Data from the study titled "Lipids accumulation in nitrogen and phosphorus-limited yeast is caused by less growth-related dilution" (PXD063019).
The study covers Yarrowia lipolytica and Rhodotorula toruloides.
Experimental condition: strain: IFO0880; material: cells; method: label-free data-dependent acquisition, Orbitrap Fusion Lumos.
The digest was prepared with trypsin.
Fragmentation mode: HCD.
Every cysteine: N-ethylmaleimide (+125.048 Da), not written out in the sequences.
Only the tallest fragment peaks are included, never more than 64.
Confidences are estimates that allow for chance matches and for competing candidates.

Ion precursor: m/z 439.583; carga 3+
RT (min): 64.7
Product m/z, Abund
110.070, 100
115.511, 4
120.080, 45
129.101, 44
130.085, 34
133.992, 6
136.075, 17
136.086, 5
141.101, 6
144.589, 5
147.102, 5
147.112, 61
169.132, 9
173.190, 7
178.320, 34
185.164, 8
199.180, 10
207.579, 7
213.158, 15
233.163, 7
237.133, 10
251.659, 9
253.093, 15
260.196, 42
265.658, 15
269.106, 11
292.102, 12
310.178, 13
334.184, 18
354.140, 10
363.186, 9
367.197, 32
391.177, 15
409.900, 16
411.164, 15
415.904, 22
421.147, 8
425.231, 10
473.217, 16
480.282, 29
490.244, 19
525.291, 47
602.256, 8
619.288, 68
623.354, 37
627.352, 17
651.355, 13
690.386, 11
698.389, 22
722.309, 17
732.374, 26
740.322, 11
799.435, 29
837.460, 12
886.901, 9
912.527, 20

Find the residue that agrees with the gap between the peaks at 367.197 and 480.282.
The step is 113.085; leucine or isoleucine (L/I) has residue mass 113.084 and matches it.

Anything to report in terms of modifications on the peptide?
No.

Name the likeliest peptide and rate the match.
APVHLTAFLGYK
Confidence: 99%

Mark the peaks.
147.11 y1, 310.18 y2, 367.20 y3, 480.28 y4, 627.35 y5, 698.39 y6, 799.44 y7, 912.53 y8, 525.29 y9(2+), 623.35 y11(2+), 415.90 y11(3+), 690.39 b7, 837.46 b8, 129.10 y1-H2O, 130.09 y1-NH3, 141.10 a2, 237.13 int. VH, 110.07 Imm-H, 120.08 Imm-F, 136.08 Imm-Y